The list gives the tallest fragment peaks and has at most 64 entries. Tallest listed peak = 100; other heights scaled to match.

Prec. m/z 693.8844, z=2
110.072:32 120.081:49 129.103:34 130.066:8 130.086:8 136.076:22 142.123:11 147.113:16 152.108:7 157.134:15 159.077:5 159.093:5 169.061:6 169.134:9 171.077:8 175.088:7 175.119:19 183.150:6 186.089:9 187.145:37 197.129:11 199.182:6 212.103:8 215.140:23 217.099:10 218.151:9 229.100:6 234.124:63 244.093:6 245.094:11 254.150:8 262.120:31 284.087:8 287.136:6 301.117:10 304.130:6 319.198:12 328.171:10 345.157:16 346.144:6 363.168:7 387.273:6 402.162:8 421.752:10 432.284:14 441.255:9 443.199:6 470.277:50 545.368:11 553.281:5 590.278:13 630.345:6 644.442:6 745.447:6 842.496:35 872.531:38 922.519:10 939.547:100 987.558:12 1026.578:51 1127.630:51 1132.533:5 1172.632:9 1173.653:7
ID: LTGQDPMVILTAK (firm, 99%)
PTMs: none; Bonds covered: 9 of 12; Measured neutral mass: 1385.754 Da
What each peak is: 872.531 (y(8)); 187.145 (a(2)); 129.103 (y(1)-H2O); 215.140 (b(2)); 147.113 (y(1)); 432.284 (y(4)); 987.558 (y(9)); 319.198 (y(3)); 545.368 (y(5)); 197.129 (b(2)-H2O); 328.171 (internal PMV); 301.117 (internal GQD); 218.151 (y(2)); 1172.632 (y(11)); 441.255 (internal PMVI); 130.086 (y(1)-NH3); 254.150 (b(3)-H2O); 402.162 (internal TGQD); 443.199 (internal DPMV); 644.442 (y(6)); 287.136 (internal TGQ)
Likely also present: NFTSPPNMIVIR, charge 2, m/z 694.87; its peaks: 175.119 (y(1)); 262.120 (b(2)); 363.168 (b(3)); 387.273 (y(3)); 745.447 (y(6)); 842.496 (y(7)); 939.547 (y(8)); 1026.578 (y(9)); 1127.630 (y(10))

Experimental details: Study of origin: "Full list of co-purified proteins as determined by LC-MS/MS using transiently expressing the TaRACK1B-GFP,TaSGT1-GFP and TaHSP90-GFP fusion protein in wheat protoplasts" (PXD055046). The sample was obtained from Triticum aestivum. Sample conditions: material: protoplasts; genotype: transient expression of TaSGT1-GFP; treatment: bait TaSGT1-GFP; time: 16 h after transfection; extract: immunoprecipitation eluate. The digest was prepared with trypsin. Frag. method: HCD.